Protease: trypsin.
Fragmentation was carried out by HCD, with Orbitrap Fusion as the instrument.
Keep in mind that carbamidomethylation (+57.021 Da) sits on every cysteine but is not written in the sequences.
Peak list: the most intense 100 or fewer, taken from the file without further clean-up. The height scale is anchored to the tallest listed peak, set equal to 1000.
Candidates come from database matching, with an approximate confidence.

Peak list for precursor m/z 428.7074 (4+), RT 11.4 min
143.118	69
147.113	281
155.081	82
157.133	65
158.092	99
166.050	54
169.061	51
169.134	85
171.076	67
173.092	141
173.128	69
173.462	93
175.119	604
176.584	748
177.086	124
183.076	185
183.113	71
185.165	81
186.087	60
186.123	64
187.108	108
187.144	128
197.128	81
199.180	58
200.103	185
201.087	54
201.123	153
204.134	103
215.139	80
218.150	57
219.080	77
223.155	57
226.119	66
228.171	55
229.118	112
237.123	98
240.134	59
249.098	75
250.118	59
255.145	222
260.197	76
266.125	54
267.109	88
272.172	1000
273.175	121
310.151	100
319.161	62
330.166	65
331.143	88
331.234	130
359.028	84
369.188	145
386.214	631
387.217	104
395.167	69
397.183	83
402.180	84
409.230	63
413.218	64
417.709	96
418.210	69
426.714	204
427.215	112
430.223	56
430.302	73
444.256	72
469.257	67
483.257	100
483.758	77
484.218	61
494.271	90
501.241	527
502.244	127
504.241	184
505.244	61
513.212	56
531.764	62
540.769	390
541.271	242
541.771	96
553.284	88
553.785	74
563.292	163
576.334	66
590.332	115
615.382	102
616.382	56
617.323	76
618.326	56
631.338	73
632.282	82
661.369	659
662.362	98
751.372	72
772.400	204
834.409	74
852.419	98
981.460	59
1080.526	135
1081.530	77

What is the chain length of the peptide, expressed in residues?
The peptide is 14 residues long.

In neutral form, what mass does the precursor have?
With 1.00728 as the proton mass, (m/z − 1.00728) × 4 = 1710.800 Da.

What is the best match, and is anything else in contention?
VKEHQETLDMDNPR
Conf.: high
Next best: -

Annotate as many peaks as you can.
y2 (272.172) | y3 (386.214) | y1 (175.119) | y4 (501.241) | b9^2 (540.769) | b9^2 13C (541.271) | y2-NH3 (255.145) | b7^2 (426.714) | y3-NH3 (369.188) | b9 (1080.526) | y4 13C (502.244) | y2 13C (273.175) | b7^2 13C (427.215) | y3 13C (387.217) | b8^2 (483.257) | y1-NH3 (158.092) | b7 (852.419) | b9^2 13C2 (541.771) | b7-H2O^2 (417.709) | b4 (494.271) | y5 (632.282) | b9 13C (1081.530) | b8^2 13C (483.758) | b7-H2O (834.409) | b6 (751.372) | b7-H2O^2 13C (418.210) | internal EHQ (395.167) | internal TLD (330.166) | b9-H2O^2 (531.764) | y4-NH3 (484.218) | b2 (228.171)

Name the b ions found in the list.
b2, b4, b6, b7, b8 and b9.

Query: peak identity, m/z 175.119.
The identity of the m/z 175.119 peak is y1: the last residue (R), charge 1+.

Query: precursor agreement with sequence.
Calculated m/z 428.7072 implies an error of +0.6 ppm.

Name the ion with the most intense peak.
What appears at m/z 272.172 is y2, namely the last 2 residues (PR), charge 1+.